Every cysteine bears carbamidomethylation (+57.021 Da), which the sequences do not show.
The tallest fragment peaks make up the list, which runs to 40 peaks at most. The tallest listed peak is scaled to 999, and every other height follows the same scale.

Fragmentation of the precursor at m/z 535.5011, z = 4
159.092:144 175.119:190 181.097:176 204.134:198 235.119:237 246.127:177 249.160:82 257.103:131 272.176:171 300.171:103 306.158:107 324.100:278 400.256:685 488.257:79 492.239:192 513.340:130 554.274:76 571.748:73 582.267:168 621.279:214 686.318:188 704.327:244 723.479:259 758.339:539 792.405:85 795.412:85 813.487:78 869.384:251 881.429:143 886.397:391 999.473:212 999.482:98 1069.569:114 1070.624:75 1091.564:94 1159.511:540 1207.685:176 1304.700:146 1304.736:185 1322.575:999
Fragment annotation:
ion	m/z
y1 +R	175.12
y2 +M	306.16
y3 +W	492.24
y4 +E	621.28
y5 +H	758.34
y6 +Q	886.40
y7 +I	999.48
y8 +C	1159.51
y9 +Y	1322.58
b4	488.26
b6 +DT	704.33
y8-NH3^2+	571.75
b6-H2O	686.32
internal YC	324.10
immonium W	159.09
Proposed peptides:
1. MKIDDTIYCIQHEWMR	near certain
Mods: only the fixed ones | Calculated monoisotopic mass: 2137.9747 Da | Mass error: +0.3 ppm | Intensity explained: 50% | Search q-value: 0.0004 | Protein: Mitochondrial-processing peptidase subunit beta (NEMVEDRAFT_v1g168160, A7S9Y6) | Protein positions: 368-383

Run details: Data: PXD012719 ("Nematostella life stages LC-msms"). Sample from Nematostella vectensis. The sample was digested using trypsin. Acquisition instrument: Q Exactive. Fragments with a clear isotope pattern were recalculated as singly charged ions.